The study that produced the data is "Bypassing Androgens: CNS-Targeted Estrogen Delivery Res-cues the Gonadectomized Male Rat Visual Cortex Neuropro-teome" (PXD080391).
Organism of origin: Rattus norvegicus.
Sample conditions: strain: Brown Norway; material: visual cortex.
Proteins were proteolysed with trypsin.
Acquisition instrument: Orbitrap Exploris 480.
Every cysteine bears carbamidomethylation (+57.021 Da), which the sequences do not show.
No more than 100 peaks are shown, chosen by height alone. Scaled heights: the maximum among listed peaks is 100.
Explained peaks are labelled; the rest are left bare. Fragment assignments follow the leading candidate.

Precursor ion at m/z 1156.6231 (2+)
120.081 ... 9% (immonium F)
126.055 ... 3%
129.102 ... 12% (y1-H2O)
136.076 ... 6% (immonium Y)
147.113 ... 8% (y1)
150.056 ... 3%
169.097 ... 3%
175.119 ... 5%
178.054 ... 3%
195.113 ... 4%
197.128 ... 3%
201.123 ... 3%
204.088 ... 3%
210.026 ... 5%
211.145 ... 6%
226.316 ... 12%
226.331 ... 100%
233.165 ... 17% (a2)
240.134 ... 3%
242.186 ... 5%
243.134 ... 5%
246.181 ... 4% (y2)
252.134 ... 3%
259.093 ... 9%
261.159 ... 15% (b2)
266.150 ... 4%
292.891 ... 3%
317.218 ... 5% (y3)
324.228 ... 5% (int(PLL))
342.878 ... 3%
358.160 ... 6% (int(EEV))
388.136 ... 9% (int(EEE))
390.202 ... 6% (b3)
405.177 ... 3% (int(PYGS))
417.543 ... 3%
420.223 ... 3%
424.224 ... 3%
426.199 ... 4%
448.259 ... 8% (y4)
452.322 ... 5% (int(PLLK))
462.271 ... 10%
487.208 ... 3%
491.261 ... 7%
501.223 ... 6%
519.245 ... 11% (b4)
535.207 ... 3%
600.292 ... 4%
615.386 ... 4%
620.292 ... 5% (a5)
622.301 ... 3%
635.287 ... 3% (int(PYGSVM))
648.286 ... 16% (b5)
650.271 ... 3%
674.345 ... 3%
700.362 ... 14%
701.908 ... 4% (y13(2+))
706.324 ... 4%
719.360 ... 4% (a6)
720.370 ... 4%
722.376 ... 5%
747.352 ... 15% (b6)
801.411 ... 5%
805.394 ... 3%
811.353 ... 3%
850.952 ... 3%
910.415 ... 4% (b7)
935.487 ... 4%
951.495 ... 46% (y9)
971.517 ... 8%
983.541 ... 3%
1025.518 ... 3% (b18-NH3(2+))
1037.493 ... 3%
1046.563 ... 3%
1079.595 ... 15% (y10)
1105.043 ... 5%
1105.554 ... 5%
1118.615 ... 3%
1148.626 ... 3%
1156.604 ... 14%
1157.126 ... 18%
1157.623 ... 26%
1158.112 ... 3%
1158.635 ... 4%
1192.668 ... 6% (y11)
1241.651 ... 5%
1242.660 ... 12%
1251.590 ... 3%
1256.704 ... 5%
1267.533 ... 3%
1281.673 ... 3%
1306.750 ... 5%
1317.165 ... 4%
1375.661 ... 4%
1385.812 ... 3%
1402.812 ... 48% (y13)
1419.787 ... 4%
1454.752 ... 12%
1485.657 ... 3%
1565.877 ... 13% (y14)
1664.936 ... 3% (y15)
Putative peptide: FLEEEVYPLLKPYGSVMAVK [90%]
Monoisotopic mass: 2311.2174 Da | Error: +6.2 ppm | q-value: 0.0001 | Residues whose order the peaks leave open: F1-L2, P8-L9, P12-V16